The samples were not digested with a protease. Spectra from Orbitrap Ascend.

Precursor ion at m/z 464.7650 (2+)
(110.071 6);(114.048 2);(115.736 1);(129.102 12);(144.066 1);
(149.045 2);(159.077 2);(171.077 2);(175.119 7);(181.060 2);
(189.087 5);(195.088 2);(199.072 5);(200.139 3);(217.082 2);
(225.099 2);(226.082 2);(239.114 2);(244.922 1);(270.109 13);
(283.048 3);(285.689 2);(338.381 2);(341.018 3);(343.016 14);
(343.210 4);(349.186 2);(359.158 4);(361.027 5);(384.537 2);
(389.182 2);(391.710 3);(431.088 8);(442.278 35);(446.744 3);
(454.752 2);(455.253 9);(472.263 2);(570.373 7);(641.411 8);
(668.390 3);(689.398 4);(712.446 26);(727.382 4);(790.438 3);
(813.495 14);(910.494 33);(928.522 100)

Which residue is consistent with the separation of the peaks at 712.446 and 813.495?
A gap of 101.049 fits threonine (T), residue mass 101.048.

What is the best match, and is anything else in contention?
* DTAAKPLGR, very high

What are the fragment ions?
928.522: prec, 442.278: y4, 712.446: y7, 813.495: y8, 270.109: b3-H2O, 641.411: y6, 175.119: y1, 570.373: y5, 189.087: a2, 199.072: b2-H2O, 359.158: b4, 285.689: y5²⁺, 217.082: b2

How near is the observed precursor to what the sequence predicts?
Computed m/z 464.7642, giving +1.8 ppm error.

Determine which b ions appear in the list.
b2 and b4.

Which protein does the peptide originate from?
Glycosylated lysosomal membrane protein (GLMP, Q8WWB7), residues 137 to 145.